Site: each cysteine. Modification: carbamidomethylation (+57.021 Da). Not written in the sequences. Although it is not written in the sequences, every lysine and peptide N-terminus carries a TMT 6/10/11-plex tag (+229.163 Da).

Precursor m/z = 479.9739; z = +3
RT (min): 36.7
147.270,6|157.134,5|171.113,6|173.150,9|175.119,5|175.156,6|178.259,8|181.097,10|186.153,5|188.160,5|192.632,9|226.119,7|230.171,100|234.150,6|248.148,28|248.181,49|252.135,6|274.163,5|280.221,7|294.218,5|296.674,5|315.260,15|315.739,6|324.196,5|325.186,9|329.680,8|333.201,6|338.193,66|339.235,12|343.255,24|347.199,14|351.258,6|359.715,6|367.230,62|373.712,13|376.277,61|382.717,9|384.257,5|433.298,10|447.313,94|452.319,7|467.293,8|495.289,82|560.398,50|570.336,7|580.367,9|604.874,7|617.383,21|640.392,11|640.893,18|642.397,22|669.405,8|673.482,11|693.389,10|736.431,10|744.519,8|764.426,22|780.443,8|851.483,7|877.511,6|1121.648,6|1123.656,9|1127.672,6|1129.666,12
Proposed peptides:
#1 HQPTAIIAK via the M+1 peak (confidence 90%)
Theoretical neutral mass: 1435.8917 Da | Bonds covered: 8 of 8 | Observed mass: 1436.900 Da (M+1 peak) | Residues the ladder does not order: none
Fragment annotation:
m/z 376.28: y1
m/z 447.31: y2
m/z 560.40: y3
m/z 673.48: y4
m/z 744.52: y5
m/z 367.23: b1
m/z 495.29: b2
m/z 248.15: b2²⁺
m/z 296.67: b3²⁺
m/z 693.39: b4
m/z 347.20: b4²⁺
m/z 764.43: b5
m/z 382.72: b5²⁺
m/z 877.51: b6
m/z 338.19: b4-H2O²⁺
m/z 373.71: b5-H2O²⁺
m/z 339.24: a1
m/z 467.29: a2
m/z 736.43: a5
m/z 226.12: internal QP
m/z 230.17: tag ion

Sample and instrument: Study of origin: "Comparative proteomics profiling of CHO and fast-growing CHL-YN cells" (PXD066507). organism=Cricetulus griseus. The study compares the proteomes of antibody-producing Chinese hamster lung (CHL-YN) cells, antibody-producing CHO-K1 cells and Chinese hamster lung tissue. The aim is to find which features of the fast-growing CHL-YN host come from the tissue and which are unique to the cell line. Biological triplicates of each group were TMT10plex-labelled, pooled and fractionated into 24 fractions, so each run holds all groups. Sample details: tmt channels: CHO-K1-IgG cells, CHL-YN-IgG cells, lung tissue (triplicates); fraction: 24. Digest: trypsin. The peptide ions were fragmented by HCD; the mass spectrometer was Orbitrap Fusion Lumos.